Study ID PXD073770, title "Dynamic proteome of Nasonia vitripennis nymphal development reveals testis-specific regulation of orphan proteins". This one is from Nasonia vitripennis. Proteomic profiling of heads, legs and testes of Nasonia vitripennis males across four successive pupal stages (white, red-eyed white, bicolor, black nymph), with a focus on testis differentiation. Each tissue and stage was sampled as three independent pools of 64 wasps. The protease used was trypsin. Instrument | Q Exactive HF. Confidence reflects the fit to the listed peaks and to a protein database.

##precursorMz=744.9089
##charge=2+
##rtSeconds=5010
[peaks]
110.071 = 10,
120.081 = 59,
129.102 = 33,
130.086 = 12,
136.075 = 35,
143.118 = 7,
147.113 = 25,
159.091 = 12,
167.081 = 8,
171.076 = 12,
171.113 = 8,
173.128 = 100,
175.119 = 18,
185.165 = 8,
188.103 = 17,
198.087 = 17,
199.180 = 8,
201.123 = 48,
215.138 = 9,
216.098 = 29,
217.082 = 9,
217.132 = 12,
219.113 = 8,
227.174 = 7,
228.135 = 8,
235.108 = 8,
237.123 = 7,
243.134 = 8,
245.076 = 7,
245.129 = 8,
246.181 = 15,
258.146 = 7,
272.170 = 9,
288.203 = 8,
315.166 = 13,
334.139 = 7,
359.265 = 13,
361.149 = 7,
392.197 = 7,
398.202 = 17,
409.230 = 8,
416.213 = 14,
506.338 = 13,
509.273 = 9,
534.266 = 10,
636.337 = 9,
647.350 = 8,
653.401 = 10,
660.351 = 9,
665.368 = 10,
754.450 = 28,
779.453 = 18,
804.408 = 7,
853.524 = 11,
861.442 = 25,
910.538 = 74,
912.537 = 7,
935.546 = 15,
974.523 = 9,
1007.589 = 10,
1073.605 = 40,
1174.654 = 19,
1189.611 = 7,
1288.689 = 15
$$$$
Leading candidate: SLNTYGVTFFLVK, probability 99%
Calculated monoisotopic mass: 1487.8024 Da
Mass error: +0.6 ppm
Share of listed intensity explained: 66%
Bond coverage: 11 of 12
Protein: Talin-1 (A0A7M7H5R8)
Protein positions: 315-327
Organism: Nasonia vitripennis
Precursor neutral mass: 1487.803 Da
Residues whose order the peaks leave open: S1-L2
Fragment ions: 147.113 is y1, 246.181 is y2, 359.265 is y3, 506.338 is y4, 653.401 is y5, 754.450 is y6, 853.524 is y7, 910.538 is y8, 1073.605 is y9, 1174.654 is y10, 1288.689 is y11, 201.123 is b2, 315.166 is b3, 416.213 is b4, 129.102 is y1-H2O, 130.086 is y1-NH3, 636.337 is y11-NH3^2, 398.202 is b4-H2O, 173.128 is a2, 188.103 is internal-NT-CO, 198.087 is internal-NT-H2O, 216.098 is internal-NT, 228.135 is internal-LN, 258.146 is internal-GVT, 509.273 is internal-TFFL, 120.081 is Imm-F, 136.075 is Imm-Y